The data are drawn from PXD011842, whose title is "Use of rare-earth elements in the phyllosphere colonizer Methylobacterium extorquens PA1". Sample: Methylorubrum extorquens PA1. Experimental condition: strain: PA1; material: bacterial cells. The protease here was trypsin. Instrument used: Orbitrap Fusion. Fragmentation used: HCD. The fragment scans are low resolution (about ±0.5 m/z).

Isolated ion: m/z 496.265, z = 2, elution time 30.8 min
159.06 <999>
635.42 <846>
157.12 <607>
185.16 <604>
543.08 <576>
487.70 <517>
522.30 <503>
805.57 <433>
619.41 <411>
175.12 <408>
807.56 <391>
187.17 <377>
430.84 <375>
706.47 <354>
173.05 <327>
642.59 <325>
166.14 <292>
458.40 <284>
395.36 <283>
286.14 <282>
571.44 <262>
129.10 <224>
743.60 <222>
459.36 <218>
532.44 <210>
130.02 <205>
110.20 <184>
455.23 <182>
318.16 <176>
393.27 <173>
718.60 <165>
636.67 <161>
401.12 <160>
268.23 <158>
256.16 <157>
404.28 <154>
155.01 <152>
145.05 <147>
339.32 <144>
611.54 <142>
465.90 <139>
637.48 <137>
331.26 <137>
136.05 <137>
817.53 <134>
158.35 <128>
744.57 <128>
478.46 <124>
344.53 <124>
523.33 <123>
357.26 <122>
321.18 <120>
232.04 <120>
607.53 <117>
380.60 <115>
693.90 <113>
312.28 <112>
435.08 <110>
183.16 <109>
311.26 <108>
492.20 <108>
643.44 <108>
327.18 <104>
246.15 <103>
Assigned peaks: 175.12 -> y1, 246.15 -> y2, 393.27 -> y3, 522.30 -> y4, 635.42 -> y5, 706.47 -> y6, 807.56 -> y7, 404.28 -> y7^2, 185.16 -> b2, 286.14 -> b3, 357.26 -> b4, 817.53 -> b8, 268.23 -> b3-H2O, 339.32 -> b4-H2O, 157.12 -> a2 or y1-H2O, 487.70 -> precursor-H2O^2, 523.33 -> y4 isotope
Best hit: LATALEM[Oxidation]AR (prob. 99%)
Formula: C41H74N12O14S
Explained intensity: 36%
Bonds covered: 7 of 8
Protein's organism: Methylorubrum extorquens
Measured neutral mass: 990.515 Da
Order not shown by the fragments: L1-A2